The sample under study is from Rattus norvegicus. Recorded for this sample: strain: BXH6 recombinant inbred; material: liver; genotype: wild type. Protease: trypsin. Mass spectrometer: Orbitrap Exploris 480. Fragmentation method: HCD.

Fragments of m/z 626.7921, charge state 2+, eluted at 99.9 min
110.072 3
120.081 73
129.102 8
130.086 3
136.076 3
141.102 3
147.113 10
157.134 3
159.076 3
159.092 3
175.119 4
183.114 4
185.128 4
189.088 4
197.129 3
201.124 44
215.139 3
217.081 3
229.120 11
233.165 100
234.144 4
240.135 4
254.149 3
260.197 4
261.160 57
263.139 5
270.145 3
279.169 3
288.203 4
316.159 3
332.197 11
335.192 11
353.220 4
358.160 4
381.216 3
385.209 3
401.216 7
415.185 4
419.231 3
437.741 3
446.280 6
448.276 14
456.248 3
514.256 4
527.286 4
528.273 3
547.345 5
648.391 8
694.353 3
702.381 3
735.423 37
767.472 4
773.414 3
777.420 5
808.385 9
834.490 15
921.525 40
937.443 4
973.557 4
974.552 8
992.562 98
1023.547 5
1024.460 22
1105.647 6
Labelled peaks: 201.12 is a2, 1024.46 is y8, 229.12 is b2, 147.11 is y1, 808.39 is y6, 129.10 is y1-18, 446.28 is y3, 260.20 is y2, 937.44 is y7, 159.09 is imm. W, 694.35 is y5, 130.09 is y1-17
Best candidate: DLSENC(+45.99)VWLK
Assignment confidence: 0.99
Mods: methylthio (MMTS) blocking on C6
Monoisotopic mass: 1251.5628 Da
Precursor error: +5.5 ppm
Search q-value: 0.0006
Neutral mass: 1251.570 Da
Likely interfering peptide: FLASVSTVLTSK/2 at m/z 626.86, with 234.14 is y2, 261.16 is b2, 332.20 is b3, 335.19 is y3, 419.23 is b4, 448.28 is y4, 547.35 is y5, 648.39 is y6, 735.42 is y7, 921.53 is y9, 992.56 is y10, 1105.65 is y11